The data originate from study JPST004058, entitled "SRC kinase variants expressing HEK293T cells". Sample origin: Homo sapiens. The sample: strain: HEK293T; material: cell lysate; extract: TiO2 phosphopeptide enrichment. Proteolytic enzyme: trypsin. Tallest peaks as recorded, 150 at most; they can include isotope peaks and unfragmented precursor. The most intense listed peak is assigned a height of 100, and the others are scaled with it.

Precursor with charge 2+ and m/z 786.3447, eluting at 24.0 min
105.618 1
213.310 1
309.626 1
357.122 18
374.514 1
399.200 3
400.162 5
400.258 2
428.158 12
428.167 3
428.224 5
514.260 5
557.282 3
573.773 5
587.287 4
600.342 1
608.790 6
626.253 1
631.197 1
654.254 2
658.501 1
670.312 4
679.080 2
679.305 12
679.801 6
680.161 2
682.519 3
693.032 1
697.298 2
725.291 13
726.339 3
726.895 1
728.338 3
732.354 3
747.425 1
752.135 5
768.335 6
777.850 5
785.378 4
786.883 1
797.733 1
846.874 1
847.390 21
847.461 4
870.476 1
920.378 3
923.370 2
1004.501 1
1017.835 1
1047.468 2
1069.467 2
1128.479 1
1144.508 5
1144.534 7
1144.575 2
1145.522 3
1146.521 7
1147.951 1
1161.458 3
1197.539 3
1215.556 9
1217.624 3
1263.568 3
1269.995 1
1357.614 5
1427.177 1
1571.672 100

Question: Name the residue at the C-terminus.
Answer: Lysine (K)

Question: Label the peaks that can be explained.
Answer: [(399.200, "y3+"), (587.287, "y5+"), (847.390, "y7+"), (1047.468, "y9+"), (1144.534, "y10+"), (1215.556, "y11+"), (357.122, "b2+"), (428.158, "b3+"), (654.254, "b5+"), (725.291, "b6+"), (1197.539, "y11-H2O+"), (400.162, "a3+"), (697.298, "a6+"), (1571.672, "precursor+")]

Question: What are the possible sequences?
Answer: IY(ph)APEAPYTSHDK
Estimated confidence: very strong, 99%

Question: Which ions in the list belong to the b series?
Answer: b2, b3, b5 and b6.